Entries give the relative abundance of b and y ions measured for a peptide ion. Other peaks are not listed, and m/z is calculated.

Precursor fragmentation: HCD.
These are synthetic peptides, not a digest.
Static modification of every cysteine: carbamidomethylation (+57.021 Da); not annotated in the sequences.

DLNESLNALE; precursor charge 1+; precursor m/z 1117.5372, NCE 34
```text
(148.060 10) y1
(229.118 67) b2
(261.145 34) y2
(332.182 7) y3
(343.161 100) b3
(446.225 7) y4
(472.204 86) b4
(559.236 50) b5
(672.320 18) b6
(775.383 1) y7
(786.363 11) b7
(857.400 73) b8
(970.484 2) b9
```

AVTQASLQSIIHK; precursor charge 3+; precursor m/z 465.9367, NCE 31
```text
(147.113 47) y1
(171.113 98) b2
(272.160 10) b3
(284.172 69) y2
(397.256 42) y3
(400.219 9) b4
(419.761 7) y7++
(463.277 17) y8++
(498.795 40) y9++
(510.340 15) y4
(562.825 20) y10++
(597.372 87) y5
(613.349 68) y11++
(725.430 38) y6
(838.515 21) y7
(925.547 48) y8
(996.584 100) y9
```

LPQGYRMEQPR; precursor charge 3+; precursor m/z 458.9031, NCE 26
```text
(175.119 1) y1
(211.144 4) b2
(272.172 2) y2
(339.203 1) b3
(400.230 2) y3
(490.243 2) y7++
(518.753 33) y8++
(529.273 1) y4
(582.783 69) y9++
(631.309 100) y10++
(660.313 1) y5
```

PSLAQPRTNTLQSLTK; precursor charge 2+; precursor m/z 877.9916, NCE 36
```text
(147.113 62) y1
(185.092 52) b2
(248.160 100) y2
(298.176 38) b3
(361.245 10) y3
(369.213 19) b4
(448.277 15) y4
(497.272 16) b5
(576.335 17) y5
(590.328 16) b11++
(1179.648 14) b11
(1258.711 12) y11
```

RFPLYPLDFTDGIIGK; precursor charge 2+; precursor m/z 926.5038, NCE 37
```text
(147.113 27) y1
(204.134 100) y2
(304.177 10) b2
(317.218 50) y3
(430.302 4) y4
(487.324 18) y5
(501.774 3) b8++
(514.314 18) b4
(575.308 3) b9++
(602.351 3) y6
(625.832 4) b10++
(677.377 79) b5
(683.346 2) b11++
(703.398 2) y7
(711.856 3) b12++
(774.430 2) b6
(850.467 2) y8
(887.514 14) b7
(1002.541 86) b8
(1149.609 9) b9
(1175.631 4) y11
(1250.657 3) b10
(1365.684 35) b11
(1422.705 49) b12
(1451.778 8) y13
(1535.789 11) b13
(1648.873 3) b14
```

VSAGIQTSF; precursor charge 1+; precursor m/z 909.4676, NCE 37
```text
(166.086 34) y1
(187.108 32) b2
(253.118 44) y2
(258.145 11) b3
(315.166 100) b4
(354.166 6) y3
(428.250 20) b5
(482.225 4) y4
(556.309 4) b6
```

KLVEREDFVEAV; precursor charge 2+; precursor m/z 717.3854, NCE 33
```text
(118.086 89) y1
(189.123 100) y2
(242.186 16) b2
(318.166 11) y3
(341.255 10) b3
(378.224 3) b6++
(417.234 2) y4
(435.738 63) b7++
(470.297 4) b4
(509.272 81) b8++
(558.806 82) b9++
(564.303 1) y5
(623.327 97) b10++
(626.398 7) b5
(658.846 44) b11++
(755.441 7) b6
(870.468 51) b7
(964.473 5) y8
(1017.536 50) b8
(1093.516 12) y9
(1116.605 39) b9
(1192.584 30) y10
(1245.647 36) b10
(1305.668 13) y11
(1316.684 5) b11
```